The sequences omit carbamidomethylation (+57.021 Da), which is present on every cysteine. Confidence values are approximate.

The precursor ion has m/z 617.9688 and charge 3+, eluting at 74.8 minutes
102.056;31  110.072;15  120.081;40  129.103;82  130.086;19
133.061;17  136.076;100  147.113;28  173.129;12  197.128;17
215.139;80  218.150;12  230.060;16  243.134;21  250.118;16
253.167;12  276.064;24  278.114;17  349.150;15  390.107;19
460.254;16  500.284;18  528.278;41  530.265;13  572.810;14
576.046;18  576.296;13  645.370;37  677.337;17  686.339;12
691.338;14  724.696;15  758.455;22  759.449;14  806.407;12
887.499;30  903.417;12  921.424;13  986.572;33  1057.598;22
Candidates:
1. LENCN[+0.9840]YAVELGKNQAK (weak, 50%)
2. LEN[+0.9840]CNYAVELGKNQAK (weak, 50%)
The doubt is over which residue is modified.
From protein: Plastin-2 (LCP1, P13796); Position in protein: 457-472; Precursor neutral mass: 1850.885 Da
Assignments under the best match: immonium E at 102.056, y_1-H2O at 129.103, y_1-NH3 at 130.086, immonium Y at 136.076, y_1 at 147.113, a_2 at 215.139, y_2 at 218.150, b_2 at 243.134, int. CN[+0.9840] at 276.064, int. NCN[+0.9840] at 390.107, y_4 at 460.254, y_6 at 645.370, y_7 at 758.455, y_8 at 887.499, y_9 at 986.572, y_10 at 1057.598

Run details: The sample under study is from Homo sapiens. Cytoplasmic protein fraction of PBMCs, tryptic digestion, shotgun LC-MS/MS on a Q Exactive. Conditions of this sample: material: peripheral blood mononuclear cells; treatment: inflammatory stimulation; extract: cytoplasmic protein fraction; method: Q Exactive, shotgun LC-MS/MS. Digestion was done with trypsin. Frag. method: HCD.